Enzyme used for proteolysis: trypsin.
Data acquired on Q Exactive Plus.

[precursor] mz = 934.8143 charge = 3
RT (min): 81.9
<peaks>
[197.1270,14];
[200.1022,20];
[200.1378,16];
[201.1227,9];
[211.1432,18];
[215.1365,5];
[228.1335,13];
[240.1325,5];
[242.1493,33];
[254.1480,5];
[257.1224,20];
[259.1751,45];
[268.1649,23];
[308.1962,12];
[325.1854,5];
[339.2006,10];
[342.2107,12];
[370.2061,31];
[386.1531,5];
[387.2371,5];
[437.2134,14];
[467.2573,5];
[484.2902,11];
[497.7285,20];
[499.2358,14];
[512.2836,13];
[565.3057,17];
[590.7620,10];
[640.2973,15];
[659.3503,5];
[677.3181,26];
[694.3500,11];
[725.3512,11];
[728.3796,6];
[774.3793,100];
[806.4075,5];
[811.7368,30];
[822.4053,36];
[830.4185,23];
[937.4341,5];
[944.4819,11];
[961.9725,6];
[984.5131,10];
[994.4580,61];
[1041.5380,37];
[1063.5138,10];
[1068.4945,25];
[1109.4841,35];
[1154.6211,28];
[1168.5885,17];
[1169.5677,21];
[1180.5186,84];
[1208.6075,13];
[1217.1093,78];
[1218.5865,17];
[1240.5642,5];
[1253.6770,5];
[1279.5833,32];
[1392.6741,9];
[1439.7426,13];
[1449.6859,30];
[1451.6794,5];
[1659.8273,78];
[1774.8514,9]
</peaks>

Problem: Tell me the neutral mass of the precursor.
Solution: Mass (neutral) 2801.421 Da, computed as (m/z − 1.00728) × 3.

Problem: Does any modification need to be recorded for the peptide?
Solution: None to report.

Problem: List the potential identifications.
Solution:
- LGAQPPLGFFDPLGLVADGDQEKFDR, 90%

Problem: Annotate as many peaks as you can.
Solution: 437.21 y3 | 565.31 y4 | 694.35 y5 | 822.41 y6 | 937.43 y7 | 994.46 y8 | 497.73 y8²⁺ | 1109.48 y9 | 1180.52 y10 | 590.76 y10²⁺ | 1279.58 y11 | 640.30 y11²⁺ | 1392.67 y12 | 1449.69 y13 | 725.35 y13²⁺ | 1659.83 y15 | 830.42 y15²⁺ | 1774.85 y16 | 1063.51 y19²⁺ | 1168.59 y21²⁺ | 1217.11 y22²⁺ | 242.15 b3 | 370.21 b4 | 467.26 b5 | 677.32 y5-NH3 | 1208.61 y22-NH3²⁺ | 342.21 a4 | 200.10 int. AQ | 211.14 int. PL | 257.12 int. GAQ | 268.16 int. PLG | 308.20 int. PPL | 512.28 int. PPLGF | 659.35 int. PPLGFF

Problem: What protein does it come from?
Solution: Fucoxanthin-chlorophyll a-c binding protein C, chloroplastic (FCPC, Q08586), residues 37 to 62 (not unique: other genes encoding it, 7).